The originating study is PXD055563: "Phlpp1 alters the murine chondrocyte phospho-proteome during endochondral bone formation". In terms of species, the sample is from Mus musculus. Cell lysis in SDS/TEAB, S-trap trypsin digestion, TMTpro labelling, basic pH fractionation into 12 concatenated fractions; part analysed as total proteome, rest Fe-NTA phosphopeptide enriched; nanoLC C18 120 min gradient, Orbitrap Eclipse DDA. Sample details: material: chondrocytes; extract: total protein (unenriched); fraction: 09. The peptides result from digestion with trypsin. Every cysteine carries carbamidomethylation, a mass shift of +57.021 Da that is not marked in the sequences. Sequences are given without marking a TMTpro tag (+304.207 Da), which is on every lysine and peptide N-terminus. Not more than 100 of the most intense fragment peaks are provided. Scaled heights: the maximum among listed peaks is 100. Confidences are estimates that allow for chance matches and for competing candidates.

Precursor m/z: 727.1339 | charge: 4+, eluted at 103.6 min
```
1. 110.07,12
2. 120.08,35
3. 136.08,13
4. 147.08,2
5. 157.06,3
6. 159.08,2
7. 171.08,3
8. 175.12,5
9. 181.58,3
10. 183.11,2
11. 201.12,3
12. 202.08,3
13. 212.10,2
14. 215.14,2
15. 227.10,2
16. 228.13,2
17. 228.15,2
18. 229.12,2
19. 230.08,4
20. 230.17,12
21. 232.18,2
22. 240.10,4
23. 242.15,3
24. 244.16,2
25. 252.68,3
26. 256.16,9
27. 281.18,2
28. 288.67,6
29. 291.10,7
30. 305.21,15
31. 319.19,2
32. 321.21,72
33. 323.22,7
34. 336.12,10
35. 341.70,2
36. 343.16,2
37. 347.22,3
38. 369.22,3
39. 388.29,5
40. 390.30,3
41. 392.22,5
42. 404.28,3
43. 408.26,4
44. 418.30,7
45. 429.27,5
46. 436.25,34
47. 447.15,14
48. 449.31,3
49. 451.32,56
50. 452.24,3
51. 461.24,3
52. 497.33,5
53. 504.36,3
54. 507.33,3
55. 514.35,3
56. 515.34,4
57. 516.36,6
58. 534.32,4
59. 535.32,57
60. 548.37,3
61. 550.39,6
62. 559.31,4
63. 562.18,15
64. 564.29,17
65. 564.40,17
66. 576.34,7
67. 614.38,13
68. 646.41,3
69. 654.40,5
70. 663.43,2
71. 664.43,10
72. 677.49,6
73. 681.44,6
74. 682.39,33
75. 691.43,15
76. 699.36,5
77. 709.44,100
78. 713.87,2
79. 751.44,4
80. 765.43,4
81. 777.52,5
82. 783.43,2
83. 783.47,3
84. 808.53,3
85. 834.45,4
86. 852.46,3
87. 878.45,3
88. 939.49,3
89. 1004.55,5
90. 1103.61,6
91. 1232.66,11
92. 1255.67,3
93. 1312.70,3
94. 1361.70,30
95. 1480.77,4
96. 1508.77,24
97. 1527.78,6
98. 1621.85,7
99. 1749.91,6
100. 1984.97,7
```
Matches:
#1 RDPPAYVEEFLQQYNHYK | 0.99
PTMs: only the fixed ones | Molecular formula: C122[13C]14H199N29[15N]4O37 | Calculated monoisotopic mass: 2904.5056 Da | Precursor error: +0.3 ppm | Explained intensity: 29% | Bonds covered: 12 of 17 | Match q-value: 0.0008 | Measured neutral mass: 2904.506 Da | Order taken from the database: R1-D2, P3-Y6, Y14-N15
Labelled peaks:
  110.07 H immonium
  120.08 F immonium
  136.08 Y immonium
  288.67 b2++
  305.21 tag ion
  451.32 y1
  559.31 b2-NH3
  576.34 b2
  614.38 y2
  751.44 y3
  939.49 b13++
  1004.55 b6
  1103.61 b7
  1232.66 b8
  1361.70 b9
  1480.77 a10
  1508.77 b10
  1527.78 y9-NH3
  1621.85 b11
  1749.91 b12